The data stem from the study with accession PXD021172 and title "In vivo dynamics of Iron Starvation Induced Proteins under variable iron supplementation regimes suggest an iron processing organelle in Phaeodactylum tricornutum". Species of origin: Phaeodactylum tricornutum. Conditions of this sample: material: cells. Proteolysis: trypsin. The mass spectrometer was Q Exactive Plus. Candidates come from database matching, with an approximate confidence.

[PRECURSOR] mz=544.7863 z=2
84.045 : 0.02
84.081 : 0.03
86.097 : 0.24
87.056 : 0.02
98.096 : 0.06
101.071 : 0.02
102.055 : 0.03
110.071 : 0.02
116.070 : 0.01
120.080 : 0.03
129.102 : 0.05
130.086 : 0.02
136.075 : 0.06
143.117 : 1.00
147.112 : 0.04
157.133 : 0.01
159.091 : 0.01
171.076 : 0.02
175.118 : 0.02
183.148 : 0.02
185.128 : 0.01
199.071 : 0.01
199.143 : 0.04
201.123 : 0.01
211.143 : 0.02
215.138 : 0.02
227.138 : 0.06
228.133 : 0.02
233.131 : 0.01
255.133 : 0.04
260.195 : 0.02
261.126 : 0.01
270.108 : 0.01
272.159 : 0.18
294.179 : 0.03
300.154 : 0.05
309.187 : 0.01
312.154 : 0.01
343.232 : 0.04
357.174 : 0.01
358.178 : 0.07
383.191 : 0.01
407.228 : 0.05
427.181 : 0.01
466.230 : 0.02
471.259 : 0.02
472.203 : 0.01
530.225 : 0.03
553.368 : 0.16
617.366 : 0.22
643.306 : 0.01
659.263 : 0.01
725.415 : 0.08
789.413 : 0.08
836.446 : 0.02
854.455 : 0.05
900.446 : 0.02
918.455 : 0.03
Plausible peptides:
1. [Carbamidomethyl]-LEGDPLM[Oxidation]IK (confidence 90%)
PTMs: carbamidomethylation on the N-terminus and oxidation on M7 | Elemental formula: C47H81N11O16S | Calculated monoisotopic mass: 1087.5583 Da | Error: -0.3 ppm | Intensity explained: 81% | Backbone bonds with an ion: 7 of 8 | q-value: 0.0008 | Order not shown by the fragments: P5-L6
Ion assignments:
| m/z | ion |
|---|---|
| 84.045 | imm(E-18) |
| 84.081 | imm(K-17) |
| 86.097 | imm(L/I) |
| 102.055 | imm(E) |
| 129.102 | y1-18 |
| 130.086 | y1-17 |
| 143.117 | a1 |
| 147.112 | y1 |
| 183.148 | int PL-28 |
| 211.143 | int PL |
| 233.131 | int LM[Oxidation]-28 |
| 260.195 | y2 |
| 261.126 | int LM[Oxidation] |
| 270.108 | int GDP |
| 272.159 | a2 |
| 300.154 | b2 |
| 309.187 | y5(2+) |
| 343.232 | y3-64 |
| 357.174 | b3 |
| 358.178 | int PLM[Oxidation] |
| 383.191 | int GDPL |
| 407.228 | y3 |
| 471.259 | int PLM[Oxidation]I |
| 472.203 | b4 |
| 553.368 | y5-64 |
| 617.366 | y5 |
| 725.415 | y7-64 |
| 789.413 | y7 |
| 854.455 | y8-64 |
| 900.446 | y8-18 |
| 918.455 | y8 |